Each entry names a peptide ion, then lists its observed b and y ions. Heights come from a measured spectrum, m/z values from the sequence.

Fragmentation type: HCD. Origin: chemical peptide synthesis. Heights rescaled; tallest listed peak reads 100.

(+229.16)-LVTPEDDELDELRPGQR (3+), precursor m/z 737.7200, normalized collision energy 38
(175.12) 59 y1
(229.13) 4 y4^2+
(303.18) 4 y2
(307.18) 7 y5^2+
(343.25) 80 b1
(360.20) 4 y3
(363.72) 59 y6^2+
(428.24) 84 y7^2+
(442.32) 71 b2
(457.25) 100 y4
(485.76) 7 y8^2+
(542.30) 26 y9^2+
(543.37) 98 b3
(606.82) 57 y10^2+
(613.35) 3 y5
(664.33) 44 y11^2+
(721.85) 13 y12^2+
(726.44) 7 y6
(769.47) 14 b5
(786.37) 2 y13^2+
(834.89) 27 y14^2+
(855.48) 10 y7
(877.95) 7 b13^2+
(884.49) 17 b6
(885.42) 11 y15^2+
(926.48) 3 b14^2+
(934.95) 15 y16^2+
(954.99) 1 b15^2+
(970.51) 3 y8
(999.52) 26 b7
(1019.02) 8 b16^2+
(1083.59) 2 y9
(1128.56) 15 b8
(1241.65) 2 b9
(1327.66) 2 y11
(1356.67) 7 b10
(1485.72) 2 b11
(1668.78) 2 y14

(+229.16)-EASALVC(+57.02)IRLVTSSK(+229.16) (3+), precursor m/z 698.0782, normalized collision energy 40
(359.21) 52 b1
(376.28) 100 y1
(430.25) 20 b2
(463.31) 20 y2
(510.32) 8 y7^2+
(517.28) 28 b3
(550.34) 36 y3
(566.87) 8 y8^2+
(588.32) 52 b4
(615.35) 24 b9^2+
(646.88) 8 y9^2+
(651.39) 64 y4
(696.42) 8 y10^2+
(701.40) 80 b5
(721.42) 8 b11^2+
(750.46) 36 y5
(788.48) 12 y12^2+
(800.47) 56 b6
(831.99) 20 y13^2+
(858.98) 8 b14^2+
(863.54) 36 y6
(960.50) 44 b7
(1019.64) 8 y7
(1073.59) 8 b8

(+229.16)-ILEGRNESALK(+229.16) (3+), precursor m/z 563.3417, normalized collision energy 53
(343.25) 100 b1
(376.28) 63 y1
(399.76) 6 b5^2+
(456.34) 45 b2
(456.78) 1 b6^2+
(489.36) 23 y2
(521.30) 3 b7^2+
(552.32) 2 y8^2+
(560.40) 11 y3
(564.81) 2 b8^2+
(585.38) 29 b3
(642.40) 11 b4
(647.43) 10 y4
(776.47) 2 y5
(890.51) 1 y6
(1128.62) 1 b8

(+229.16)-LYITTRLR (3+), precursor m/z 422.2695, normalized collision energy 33
(175.12) 71 y1
(222.66) 4 y3^2+
(273.18) 12 y4^2+
(288.20) 21 y2
(323.70) 8 y5^2+
(343.25) 69 b1
(380.25) 10 y6^2+
(461.78) 35 y7^2+
(489.30) 34 b6^2+
(506.32) 100 b2
(545.35) 7 y4
(545.84) 10 b7^2+
(619.40) 21 b3
(646.40) 7 y5
(720.45) 4 b4
(759.48) 3 y6
(821.50) 1 b5
(922.55) 2 y7

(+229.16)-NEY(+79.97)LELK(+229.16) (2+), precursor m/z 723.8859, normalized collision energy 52
(344.21) 90 b1
(376.28) 57 y1
(473.26) 100 b2
(489.36) 24 y2
(618.40) 8 y3
(716.29) 26 b3
(731.49) 3 y4
(829.37) 4 b4
(958.41) 3 b5

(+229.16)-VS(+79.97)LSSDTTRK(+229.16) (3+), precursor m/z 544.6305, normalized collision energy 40
(266.69) 3 y2^2+
(317.22) 5 y3^2+
(329.24) 19 b1
(367.74) 100 y4^2+
(376.28) 47 y1
(425.25) 3 y5^2+
(468.77) 3 y6^2+
(568.83) 13 y8^2+
(609.32) 2 b3
(628.81) 1 b9^2+
(734.47) 1 y4
(898.41) 2 b6
(1023.56) 3 y7

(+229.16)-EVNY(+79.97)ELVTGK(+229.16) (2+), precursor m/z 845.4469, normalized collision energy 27
(359.21) 78 b1
(376.28) 45 y1
(433.30) 64 y2
(458.28) 63 b2
(534.34) 100 y3
(572.32) 14 b3
(633.41) 40 y4
(746.50) 25 y5
(875.54) 15 y6
(944.40) 25 b5
(1057.48) 37 b6
(1118.57) 15 y7
(1156.55) 50 b7
(1232.61) 35 y8
(1257.60) 10 b8
(1331.68) 33 y9

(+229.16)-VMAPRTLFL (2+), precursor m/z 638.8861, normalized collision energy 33
(132.10) 3 y1
(279.17) 48 y2
(329.24) 83 b1
(392.74) 45 b5^2+
(443.26) 18 b6^2+
(460.28) 29 b2
(499.80) 29 b7^2+
(531.32) 57 b3
(573.34) 60 b8^2+
(746.46) 25 y6
(817.49) 24 y7
(948.53) 100 y8

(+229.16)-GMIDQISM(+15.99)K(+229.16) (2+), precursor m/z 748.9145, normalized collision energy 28
(287.19) 12 b1
(376.28) 28 y1
(418.23) 28 b2
(523.31) 6 y2
(531.32) 32 b3
(610.34) 26 y3
(646.34) 100 b4
(723.43) 5 y4
(774.40) 26 b5
(851.49) 33 y5
(887.49) 21 b6
(966.51) 11 y6
(974.52) 8 b7
(1079.60) 6 y7
(1121.55) 5 b8